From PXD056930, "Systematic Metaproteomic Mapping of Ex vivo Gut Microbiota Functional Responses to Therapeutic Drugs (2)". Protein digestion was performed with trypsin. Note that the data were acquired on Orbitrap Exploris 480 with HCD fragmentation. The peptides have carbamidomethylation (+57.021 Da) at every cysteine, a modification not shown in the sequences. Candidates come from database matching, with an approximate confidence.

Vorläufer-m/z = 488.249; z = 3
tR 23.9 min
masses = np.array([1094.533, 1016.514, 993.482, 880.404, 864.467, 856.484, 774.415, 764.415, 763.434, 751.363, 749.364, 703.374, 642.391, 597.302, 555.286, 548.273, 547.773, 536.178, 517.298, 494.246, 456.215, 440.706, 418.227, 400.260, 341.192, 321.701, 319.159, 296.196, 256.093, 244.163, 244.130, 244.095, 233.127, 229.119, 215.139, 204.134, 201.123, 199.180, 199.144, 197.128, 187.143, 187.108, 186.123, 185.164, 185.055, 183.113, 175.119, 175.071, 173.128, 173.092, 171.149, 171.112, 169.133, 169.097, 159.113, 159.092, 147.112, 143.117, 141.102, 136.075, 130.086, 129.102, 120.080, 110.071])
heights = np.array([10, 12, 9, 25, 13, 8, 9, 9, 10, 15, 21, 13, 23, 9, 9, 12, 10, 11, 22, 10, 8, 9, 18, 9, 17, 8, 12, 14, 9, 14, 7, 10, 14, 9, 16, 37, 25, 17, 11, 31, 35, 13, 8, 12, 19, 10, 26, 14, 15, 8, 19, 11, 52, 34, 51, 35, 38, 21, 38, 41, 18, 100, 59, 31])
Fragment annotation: y1 = 175.119, y5 = 642.391, y5^2+ = 321.701, y7 = 856.484, y8 = 1016.514, b2 = 187.108, b2-H2O = 169.097, a2 = 159.113, imm Y = 136.075
Best match: SVPYCDVPLKER
How sure: 90%
Monoisotopic mass: 1461.7286 Da | Backbone bonds with an ion: 5 of 11 | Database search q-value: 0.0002
Likely also present: APVVTIMGHVDHGK (3+), giving y1 = 147.112, y2 = 204.134, y3 = 341.192, y4 = 456.215, y5 = 555.286, y7 = 749.364, y8 = 880.404, y10 = 1094.533